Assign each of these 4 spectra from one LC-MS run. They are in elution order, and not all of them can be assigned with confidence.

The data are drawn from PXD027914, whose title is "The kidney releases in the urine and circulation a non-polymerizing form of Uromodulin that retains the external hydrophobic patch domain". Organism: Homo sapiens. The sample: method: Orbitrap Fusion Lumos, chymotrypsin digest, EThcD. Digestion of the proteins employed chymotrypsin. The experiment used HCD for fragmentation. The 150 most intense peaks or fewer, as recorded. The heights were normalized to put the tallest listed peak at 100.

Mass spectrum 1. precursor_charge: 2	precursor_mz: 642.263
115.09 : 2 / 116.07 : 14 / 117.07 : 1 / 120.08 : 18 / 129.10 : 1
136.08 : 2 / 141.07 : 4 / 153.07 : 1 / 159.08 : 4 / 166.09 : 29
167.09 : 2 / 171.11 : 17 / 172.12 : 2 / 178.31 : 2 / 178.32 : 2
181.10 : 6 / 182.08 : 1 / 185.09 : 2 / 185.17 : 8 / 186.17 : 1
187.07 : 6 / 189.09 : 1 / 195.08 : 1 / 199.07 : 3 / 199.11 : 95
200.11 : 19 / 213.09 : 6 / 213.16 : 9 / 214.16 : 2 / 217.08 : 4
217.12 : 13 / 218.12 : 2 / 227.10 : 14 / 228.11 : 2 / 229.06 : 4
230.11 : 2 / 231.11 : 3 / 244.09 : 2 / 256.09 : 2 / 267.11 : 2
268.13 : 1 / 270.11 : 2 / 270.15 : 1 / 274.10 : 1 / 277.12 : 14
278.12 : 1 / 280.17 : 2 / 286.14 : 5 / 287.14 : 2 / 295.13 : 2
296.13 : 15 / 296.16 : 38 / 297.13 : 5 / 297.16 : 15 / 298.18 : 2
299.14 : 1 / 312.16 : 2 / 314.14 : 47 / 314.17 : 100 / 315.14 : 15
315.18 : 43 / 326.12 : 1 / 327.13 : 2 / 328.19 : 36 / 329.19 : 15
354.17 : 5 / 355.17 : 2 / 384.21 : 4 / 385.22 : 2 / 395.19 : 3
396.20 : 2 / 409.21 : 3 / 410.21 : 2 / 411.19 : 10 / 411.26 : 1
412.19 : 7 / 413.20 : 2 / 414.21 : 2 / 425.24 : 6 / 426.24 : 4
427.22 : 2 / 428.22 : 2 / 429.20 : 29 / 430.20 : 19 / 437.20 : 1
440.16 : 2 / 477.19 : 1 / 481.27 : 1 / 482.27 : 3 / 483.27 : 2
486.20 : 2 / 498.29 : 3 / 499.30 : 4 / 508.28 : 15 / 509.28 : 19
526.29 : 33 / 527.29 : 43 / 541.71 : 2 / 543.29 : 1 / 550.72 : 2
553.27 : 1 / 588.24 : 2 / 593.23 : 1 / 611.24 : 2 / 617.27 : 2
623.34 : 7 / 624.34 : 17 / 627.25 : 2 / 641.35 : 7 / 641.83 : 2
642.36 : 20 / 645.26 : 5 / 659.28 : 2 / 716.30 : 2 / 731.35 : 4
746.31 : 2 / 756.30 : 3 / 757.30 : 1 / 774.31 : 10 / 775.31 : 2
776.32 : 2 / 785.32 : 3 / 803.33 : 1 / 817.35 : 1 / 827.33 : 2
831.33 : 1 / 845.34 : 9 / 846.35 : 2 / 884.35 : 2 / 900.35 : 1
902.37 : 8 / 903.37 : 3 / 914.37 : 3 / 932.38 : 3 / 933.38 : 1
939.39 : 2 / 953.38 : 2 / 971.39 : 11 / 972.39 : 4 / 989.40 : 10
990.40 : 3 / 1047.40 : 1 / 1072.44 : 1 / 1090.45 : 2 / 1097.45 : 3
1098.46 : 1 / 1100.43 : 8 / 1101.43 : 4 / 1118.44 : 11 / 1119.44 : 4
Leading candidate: AN(+0.98)GTYHEAGSEF (confidence 0.99)
Intensity explained: 18%
Bond coverage: 10 of 11
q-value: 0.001
Order not fixed by the main ion series: A1-N2
Fragment ions: F immonium 120.08 | Y immonium 136.08 | a2 159.08 | y1 166.09 | y1 isotope 167.09 | b2 187.07 | b3 244.09 | internal-N(+0.98)GT-H2O 256.09 | internal-N(+0.98)GT 274.10 | y2-H2O 277.12 | y2-H2O isotope 278.12 | y2 295.13 | b4-H2O 327.13 | b10-H2O²⁺ 486.20 | b11-H2O²⁺ 550.72 | a6 617.27 | b6-H2O 627.25 | b6 645.26 | a7 746.31 | b7-H2O 756.30 | b7-H2O isotope 757.30 | b7 774.31 | b7 isotope 775.31 | y7 776.32 | a8 817.35 | b8-H2O 827.33 | b8 845.34 | b8 isotope 846.35 | b9-H2O 884.35 | b9 902.37 | b9 isotope 903.37 | y8 939.39 | b10-H2O 971.39 | b10-H2O isotope 972.39 | b10 989.40 | b10 isotope 990.40 | a11 1090.45 | y10 1097.45 | y10 isotope 1098.46 | b11-H2O 1100.43 | b11-H2O isotope 1101.43 | b11 1118.44 | b11 isotope 1119.44

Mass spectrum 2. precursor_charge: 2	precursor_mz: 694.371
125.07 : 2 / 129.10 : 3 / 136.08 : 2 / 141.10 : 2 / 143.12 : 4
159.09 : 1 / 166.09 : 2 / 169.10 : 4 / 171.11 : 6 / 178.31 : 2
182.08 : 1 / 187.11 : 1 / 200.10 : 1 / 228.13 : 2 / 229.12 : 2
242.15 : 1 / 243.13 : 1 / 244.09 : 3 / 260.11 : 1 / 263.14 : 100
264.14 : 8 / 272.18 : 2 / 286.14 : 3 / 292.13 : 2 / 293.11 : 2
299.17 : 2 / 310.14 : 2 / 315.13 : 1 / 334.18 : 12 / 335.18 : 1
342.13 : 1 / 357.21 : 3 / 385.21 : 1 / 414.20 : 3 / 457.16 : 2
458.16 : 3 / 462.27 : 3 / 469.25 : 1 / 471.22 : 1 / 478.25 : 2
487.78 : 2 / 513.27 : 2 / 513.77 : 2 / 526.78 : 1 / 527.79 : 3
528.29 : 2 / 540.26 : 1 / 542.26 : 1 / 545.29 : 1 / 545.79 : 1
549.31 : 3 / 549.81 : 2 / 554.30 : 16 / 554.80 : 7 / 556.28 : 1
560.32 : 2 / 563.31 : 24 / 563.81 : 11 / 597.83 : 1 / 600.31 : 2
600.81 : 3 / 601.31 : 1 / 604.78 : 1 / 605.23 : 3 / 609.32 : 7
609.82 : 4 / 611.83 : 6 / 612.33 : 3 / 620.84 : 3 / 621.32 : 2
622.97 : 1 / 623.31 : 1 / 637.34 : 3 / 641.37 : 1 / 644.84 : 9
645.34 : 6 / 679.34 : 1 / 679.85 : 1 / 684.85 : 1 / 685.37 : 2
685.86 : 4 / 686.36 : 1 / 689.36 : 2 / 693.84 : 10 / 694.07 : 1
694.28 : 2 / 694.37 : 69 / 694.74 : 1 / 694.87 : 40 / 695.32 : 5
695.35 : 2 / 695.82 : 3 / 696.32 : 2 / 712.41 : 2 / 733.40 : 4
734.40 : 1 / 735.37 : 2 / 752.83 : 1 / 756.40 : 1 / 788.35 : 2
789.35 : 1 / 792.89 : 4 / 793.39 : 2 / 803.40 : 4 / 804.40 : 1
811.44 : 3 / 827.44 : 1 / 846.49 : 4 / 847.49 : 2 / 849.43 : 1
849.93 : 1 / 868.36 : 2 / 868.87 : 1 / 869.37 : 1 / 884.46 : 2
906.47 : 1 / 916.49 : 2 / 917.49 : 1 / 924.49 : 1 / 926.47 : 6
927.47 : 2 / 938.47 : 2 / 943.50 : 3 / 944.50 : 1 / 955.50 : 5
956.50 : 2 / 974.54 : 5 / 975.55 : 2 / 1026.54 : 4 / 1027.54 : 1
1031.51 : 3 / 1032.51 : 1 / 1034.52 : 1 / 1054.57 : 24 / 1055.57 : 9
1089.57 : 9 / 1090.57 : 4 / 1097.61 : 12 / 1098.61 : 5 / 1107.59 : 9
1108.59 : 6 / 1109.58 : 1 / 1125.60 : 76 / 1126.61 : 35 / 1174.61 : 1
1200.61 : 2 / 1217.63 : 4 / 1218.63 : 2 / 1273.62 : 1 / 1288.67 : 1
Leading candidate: VAQDQLRDKAPF (confidence 0.99)
Intensity explained: 79%
Bond coverage: 11 of 11
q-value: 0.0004
Peptide ends: one end was not made by the enzyme
Order not fixed by the main ion series: none
Fragment ions: internal-AP-CO 141.10 | a2 143.12 | y1 166.09 | internal-AP 169.10 | b2 171.11 | internal-AQ 200.10 | internal-QL 242.15 | internal-QD 244.09 | y2 263.14 | y2 isotope 264.14 | b3 299.17 | internal-AQD 315.13 | y3 334.18 | y3 isotope 335.18 | b4 414.20 | y4 462.27 | y8²⁺ 487.78 | b9²⁺ 527.79 | b9²⁺ isotope 528.29 | b5 542.26 | y9²⁺ 545.29 | y9²⁺ isotope 545.79 | b10-H2O²⁺ 554.30 | b10-H2O²⁺ isotope 554.80 | b10²⁺ 563.31 | b10²⁺ isotope 563.81 | y10-H2O²⁺ 600.31 | y10-NH3²⁺ 600.81 | y10-NH3²⁺ isotope 601.31 | y10²⁺ 609.32 | y10²⁺ isotope 609.82 | b11²⁺ 611.83 | b11²⁺ isotope 612.33 | b6-H2O 637.34 | y11²⁺ 644.84 | y11²⁺ isotope 645.34 | precursor-H2O²⁺ 685.37 | precursor-NH3²⁺ 685.86 | precursor-NH3²⁺ isotope 686.36 | precursor²⁺ 694.37 | precursor²⁺ isotope 694.87 | y6 733.40 | y6 isotope 734.40 | b7 811.44 | y7 846.49 | y7 isotope 847.49 | b8 926.47 | b8 isotope 927.47 | y8 974.54 | y8 isotope 975.55 | b9 1054.57 | b9 isotope 1055.57 | y9 1089.57 | y9 isotope 1090.57 | a10 1097.61 | a10 isotope 1098.61 | b10-H2O 1107.59 | b10-H2O isotope 1108.59 | b10 1125.60 | b10 isotope 1126.61 | y10-NH3 1200.61 | y10 1217.63 | y10 isotope 1218.63 | y11 1288.67

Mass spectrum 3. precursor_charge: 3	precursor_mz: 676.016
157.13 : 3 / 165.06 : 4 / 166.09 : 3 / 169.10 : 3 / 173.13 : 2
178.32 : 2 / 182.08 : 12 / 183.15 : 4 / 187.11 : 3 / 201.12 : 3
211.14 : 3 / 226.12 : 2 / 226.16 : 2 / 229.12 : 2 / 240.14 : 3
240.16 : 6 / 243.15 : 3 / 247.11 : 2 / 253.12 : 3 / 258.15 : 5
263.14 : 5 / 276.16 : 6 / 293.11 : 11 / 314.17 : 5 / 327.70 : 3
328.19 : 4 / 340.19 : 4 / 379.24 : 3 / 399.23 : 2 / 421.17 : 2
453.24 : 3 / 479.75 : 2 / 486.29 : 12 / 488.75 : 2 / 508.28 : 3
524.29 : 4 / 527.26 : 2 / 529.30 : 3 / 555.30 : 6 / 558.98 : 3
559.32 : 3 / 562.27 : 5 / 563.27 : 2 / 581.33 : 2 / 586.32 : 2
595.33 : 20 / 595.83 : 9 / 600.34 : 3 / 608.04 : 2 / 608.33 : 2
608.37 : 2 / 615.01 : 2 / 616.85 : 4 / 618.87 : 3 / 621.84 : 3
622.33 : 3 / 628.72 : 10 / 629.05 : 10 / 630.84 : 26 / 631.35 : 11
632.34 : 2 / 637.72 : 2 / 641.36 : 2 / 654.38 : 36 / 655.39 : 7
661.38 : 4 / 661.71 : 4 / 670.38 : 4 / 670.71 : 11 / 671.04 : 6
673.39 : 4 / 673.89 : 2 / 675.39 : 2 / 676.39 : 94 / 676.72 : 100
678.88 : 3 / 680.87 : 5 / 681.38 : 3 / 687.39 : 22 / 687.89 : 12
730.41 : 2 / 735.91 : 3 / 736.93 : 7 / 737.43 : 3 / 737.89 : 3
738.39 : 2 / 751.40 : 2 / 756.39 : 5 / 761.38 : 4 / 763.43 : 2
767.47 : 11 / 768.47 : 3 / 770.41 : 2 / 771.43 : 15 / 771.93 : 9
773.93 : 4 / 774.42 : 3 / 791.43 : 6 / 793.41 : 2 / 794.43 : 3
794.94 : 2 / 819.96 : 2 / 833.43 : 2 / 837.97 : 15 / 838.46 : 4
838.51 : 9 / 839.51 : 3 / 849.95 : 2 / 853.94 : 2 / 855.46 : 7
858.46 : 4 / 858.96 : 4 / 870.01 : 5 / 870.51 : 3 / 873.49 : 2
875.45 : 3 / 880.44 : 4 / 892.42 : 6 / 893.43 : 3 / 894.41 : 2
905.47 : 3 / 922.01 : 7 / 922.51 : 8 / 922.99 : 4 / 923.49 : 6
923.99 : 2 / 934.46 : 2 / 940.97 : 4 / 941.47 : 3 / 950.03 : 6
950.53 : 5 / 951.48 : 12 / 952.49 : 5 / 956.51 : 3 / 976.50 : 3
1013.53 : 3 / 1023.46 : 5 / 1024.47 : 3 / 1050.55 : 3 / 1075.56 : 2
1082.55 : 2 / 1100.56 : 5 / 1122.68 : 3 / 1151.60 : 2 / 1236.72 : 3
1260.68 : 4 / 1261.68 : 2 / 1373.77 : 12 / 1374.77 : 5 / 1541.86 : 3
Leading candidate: KNPKFMETVAEKALQEY (confidence 0.90)
Intensity explained: 12%
Bond coverage: 10 of 16
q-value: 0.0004
Peptide ends: one end was not made by the enzyme
Order not fixed by the main ion series: K1-N2, P3-E7, K12-A13
Fragment ions: y1 182.08 | b2-NH3 226.12 | b2 243.15 | y2-H2O 293.11 | y3-H2O 421.17 | b8-H2O²⁺ 479.75 | b8²⁺ 488.75 | b13²⁺ 737.89 | b13²⁺ isotope 738.39 | y6 751.40 | b14²⁺ 794.43 | b14²⁺ isotope 794.94 | b15-NH3²⁺ 849.95 | b15²⁺ 858.46 | b15²⁺ isotope 858.96 | b7 875.45 | y7 880.44 | b16²⁺ 922.99 | b16²⁺ isotope 923.49 | b16²⁺ 2nd isotope 923.99 | y8-NH3 934.46 | y8 951.48 | y8 isotope 952.49 | b8 976.50 | precursor²⁺ 1013.53 | y9 1050.55 | b9 1075.56 | y10 1151.60

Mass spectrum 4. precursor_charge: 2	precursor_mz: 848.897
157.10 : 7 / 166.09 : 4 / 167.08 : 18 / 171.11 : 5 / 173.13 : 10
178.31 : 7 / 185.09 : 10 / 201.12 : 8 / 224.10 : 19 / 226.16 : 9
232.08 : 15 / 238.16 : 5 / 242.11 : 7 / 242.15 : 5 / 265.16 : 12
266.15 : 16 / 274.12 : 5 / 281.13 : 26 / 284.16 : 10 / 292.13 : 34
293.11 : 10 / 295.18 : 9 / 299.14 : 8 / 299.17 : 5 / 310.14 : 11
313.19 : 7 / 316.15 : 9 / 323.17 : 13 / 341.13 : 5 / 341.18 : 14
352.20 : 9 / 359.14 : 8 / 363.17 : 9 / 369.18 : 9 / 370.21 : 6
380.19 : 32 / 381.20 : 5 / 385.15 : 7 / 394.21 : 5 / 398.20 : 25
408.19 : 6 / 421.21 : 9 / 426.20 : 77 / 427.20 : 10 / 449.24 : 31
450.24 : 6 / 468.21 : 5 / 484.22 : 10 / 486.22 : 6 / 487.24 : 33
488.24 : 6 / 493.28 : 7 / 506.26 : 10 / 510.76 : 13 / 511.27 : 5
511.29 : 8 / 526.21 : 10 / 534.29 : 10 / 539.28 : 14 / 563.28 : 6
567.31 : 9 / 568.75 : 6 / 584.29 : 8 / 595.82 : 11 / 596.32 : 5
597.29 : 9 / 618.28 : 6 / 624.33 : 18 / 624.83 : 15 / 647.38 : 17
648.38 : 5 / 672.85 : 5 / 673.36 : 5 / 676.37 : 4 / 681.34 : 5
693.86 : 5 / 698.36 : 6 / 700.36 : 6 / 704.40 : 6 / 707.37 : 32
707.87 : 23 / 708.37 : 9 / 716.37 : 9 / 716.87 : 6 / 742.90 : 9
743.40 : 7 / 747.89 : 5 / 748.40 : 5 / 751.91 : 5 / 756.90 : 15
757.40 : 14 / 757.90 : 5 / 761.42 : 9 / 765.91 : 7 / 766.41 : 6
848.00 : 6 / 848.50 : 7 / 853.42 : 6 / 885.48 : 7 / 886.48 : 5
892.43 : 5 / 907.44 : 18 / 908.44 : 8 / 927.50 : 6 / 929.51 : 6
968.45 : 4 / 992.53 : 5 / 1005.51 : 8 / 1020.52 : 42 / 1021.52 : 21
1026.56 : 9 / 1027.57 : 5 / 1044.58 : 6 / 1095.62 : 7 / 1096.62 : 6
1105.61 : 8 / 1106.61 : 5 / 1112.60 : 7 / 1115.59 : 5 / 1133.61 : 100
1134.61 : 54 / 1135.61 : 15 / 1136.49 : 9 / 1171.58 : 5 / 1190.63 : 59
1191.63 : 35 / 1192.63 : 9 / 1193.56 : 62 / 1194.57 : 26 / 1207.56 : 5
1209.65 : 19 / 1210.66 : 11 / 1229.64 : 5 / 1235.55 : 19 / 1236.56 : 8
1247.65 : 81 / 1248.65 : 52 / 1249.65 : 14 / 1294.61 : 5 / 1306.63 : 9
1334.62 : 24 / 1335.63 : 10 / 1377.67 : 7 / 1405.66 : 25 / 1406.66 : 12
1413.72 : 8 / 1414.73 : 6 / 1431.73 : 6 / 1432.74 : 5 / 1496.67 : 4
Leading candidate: SLDSTPQDGNVVVAC(+57.02)L with a sodium ion in place of a proton (+21.982 Da); the site is not settled (confidence 0.40); or anything else (confidence 0.60)
Fragment ions: a2 173.13 | b2 201.12 | y2-H2O 274.12 | y2 292.13 | b3 316.15 | y3 363.17 | b5-H2O 486.22 | y9 968.45 | b11 1136.49 | y11 1193.56 | y11 isotope 1194.57 | a12 1207.56 | b12 1235.55 | b12 isotope 1236.56 | y12 1294.61 | a13 1306.63 | b13 1334.62 | b13 isotope 1335.63 | a14 1377.67 | b14 1405.66 | b14 isotope 1406.66 | y14 1496.67